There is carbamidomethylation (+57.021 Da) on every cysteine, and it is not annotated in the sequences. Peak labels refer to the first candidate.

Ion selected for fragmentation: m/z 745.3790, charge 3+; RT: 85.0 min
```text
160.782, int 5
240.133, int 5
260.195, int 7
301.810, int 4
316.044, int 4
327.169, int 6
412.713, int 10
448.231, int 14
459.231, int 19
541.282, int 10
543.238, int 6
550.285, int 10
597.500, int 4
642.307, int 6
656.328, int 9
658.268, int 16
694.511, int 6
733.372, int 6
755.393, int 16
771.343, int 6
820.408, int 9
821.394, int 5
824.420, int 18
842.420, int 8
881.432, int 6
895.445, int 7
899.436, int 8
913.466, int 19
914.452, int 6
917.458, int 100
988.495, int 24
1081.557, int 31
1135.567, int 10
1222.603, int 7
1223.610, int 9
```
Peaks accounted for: 260.20 -> y2 +IK | 733.37 -> y6 | 820.41 -> y7 +S | 917.46 -> y8 +P | 459.23 -> y8 2+ | 988.50 -> y9 +A | 1135.57 -> y10 +F | 1222.60 -> y11 +S | 656.33 -> b7 | 755.39 -> b8 +V | 842.42 -> b9 +S | 913.47 -> b10 +A | 899.44 -> y8-H2O | 824.42 -> b9-H2O | 895.45 -> b10-H2O | 1081.56 -> b12-H2O | 543.24 -> int(PSTQE) | 658.27 -> int(PSTQED) | 1223.61 -> y11 iso1
What it could be:
1) LPTGESAVSAVSFAPSTQEDIK (prob. 0.98)
Elemental formula: C97H156N24O36
Error: +1.7 ppm
Explained intensity: 75%
Backbone bonds with an ion: 11 of 21
Protein: Peptidase S1 domain-containing protein (RvY_05670-1, A0A1D1UVT7)
Protein positions: 556-577
Residues whose order the peaks leave open: L1-A7, T17-D20, I21-K22

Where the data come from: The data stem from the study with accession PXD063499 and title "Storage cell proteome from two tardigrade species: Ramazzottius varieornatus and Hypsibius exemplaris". Organisms in this study: Ramazzottius varieornatus and Hypsibius exemplaris. The sample: material: storage cells; treatment: starved 48 h. Peptides were produced with trypsin as the protease. MS instrument: Orbitrap Exploris 480 | fragmentation: HCD.